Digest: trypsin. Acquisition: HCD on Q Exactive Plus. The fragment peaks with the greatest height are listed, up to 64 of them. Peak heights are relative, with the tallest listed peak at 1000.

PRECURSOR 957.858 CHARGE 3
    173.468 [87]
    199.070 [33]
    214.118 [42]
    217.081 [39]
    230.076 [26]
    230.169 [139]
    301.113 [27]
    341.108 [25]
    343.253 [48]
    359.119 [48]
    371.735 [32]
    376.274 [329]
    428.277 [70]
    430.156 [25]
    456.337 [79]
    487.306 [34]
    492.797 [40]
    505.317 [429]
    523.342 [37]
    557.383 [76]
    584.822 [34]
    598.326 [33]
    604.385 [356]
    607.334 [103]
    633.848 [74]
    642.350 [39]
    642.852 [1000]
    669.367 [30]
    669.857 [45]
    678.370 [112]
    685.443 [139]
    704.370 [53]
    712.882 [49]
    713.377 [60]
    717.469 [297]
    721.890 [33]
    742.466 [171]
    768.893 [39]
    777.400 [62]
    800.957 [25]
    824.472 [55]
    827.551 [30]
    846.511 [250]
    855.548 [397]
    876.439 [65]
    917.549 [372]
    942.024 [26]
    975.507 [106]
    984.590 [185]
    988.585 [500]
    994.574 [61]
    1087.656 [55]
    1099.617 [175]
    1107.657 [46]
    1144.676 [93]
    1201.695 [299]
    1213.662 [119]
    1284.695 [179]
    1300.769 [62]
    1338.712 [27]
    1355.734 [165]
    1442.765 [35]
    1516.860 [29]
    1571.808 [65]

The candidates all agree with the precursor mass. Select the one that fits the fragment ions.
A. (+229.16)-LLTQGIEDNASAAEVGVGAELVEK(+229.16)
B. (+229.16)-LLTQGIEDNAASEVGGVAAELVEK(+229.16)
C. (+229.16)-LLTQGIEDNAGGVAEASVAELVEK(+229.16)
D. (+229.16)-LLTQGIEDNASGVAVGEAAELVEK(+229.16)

Option B, (+229.16)-LLTQGIEDNAASEVGGVAAELVEK(+229.16). Totals of matched b and y ions: 17 for A, 24 for B, 16 for C and 17 for D.

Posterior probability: 99%
Peak annotations: 988.585 is y(7); 505.317 is y(2); 855.548 is b(6); 917.549 is y(6); 604.385 is y(3); 376.274 is y(1); 1201.695 is y(10); 717.469 is y(4); 846.511 is y(5); 984.590 is b(7); 1284.695 is b(10); 1099.617 is b(8); 742.466 is b(5); 1355.734 is b(11); 230.169 is tag ion; 685.443 is b(4); 1213.662 is b(9); 1144.676 is y(9); 456.337 is b(2); 557.383 is b(3); 1571.808 is b(13); 1300.769 is y(11); 1087.656 is y(8); 343.253 is b(1); 359.119 is EDN internal; 214.118 is VGG internal; 217.081 is SE internal; 1442.765 is b(12); 487.306 is y(2)-H2O; 199.070 is SE-H2O internal; 827.551 is a(6); 1338.712 is b(11)-NH3; 301.113 is DNA internal; 230.076 is DN internal; 430.156 is EDNA internal; 341.108 is EDN-H2O internal